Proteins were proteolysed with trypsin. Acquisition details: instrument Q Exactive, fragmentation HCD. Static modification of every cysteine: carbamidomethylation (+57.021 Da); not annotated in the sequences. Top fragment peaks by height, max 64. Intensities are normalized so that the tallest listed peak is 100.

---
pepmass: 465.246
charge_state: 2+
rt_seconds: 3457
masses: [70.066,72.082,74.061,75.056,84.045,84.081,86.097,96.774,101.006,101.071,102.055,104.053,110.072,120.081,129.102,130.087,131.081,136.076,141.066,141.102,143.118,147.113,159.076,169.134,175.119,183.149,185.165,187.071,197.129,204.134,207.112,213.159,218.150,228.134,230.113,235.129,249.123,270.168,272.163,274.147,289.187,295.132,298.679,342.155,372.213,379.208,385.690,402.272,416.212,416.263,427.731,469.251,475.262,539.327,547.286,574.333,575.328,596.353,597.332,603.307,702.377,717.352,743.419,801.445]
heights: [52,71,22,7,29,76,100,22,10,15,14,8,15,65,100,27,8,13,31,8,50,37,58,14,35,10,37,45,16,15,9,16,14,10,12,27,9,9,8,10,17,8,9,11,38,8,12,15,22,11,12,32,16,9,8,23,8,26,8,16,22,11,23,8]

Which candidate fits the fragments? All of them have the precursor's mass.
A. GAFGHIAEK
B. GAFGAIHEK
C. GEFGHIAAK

Answer: C

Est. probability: 99%
Fragment matches: imm. E-H2O at 84.05; imm. K-NH3 at 84.08; imm. L/I at 86.10; imm. E at 102.06; imm. H at 110.07; imm. F at 120.08; y1-H2O at 129.10; y1-NH3 at 130.09; y1 at 147.11; a2 at 159.08; b2 at 187.07; y2 at 218.15; y5++ at 270.17; y3-NH3 at 272.16; y3 at 289.19; y6++ at 298.68; FGH internal at 342.16; y7++ at 372.21; GHIA internal at 379.21; y4 at 402.27; y8-H2O++ at 427.73; y5 at 539.33; y6 at 596.35; y7 at 743.42